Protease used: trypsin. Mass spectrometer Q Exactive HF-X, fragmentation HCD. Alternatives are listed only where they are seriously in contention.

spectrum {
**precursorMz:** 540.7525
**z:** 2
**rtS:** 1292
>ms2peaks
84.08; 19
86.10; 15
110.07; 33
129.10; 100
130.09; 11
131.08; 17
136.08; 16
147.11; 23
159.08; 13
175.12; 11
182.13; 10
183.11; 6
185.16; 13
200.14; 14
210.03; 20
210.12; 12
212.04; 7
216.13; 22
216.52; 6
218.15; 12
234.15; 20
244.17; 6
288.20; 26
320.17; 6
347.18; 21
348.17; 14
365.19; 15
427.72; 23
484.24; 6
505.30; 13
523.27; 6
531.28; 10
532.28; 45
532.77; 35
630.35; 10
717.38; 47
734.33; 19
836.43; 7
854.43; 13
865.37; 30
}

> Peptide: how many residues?
Residues: 9.

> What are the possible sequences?
SKMSDEDLR
ID confidence: confident

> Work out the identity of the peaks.
immonium K-17 84.08
immonium L/I 86.10
y1 175.12
b2 216.13
y2 288.20
y6 734.33
y7 865.37
Probably co-isolated: QVHPDTGISK, charge 2, m/z 541.28; its peaks: y1 147.11, y2 234.15, b3 365.19, y5 505.30, y7 717.38, y8 854.43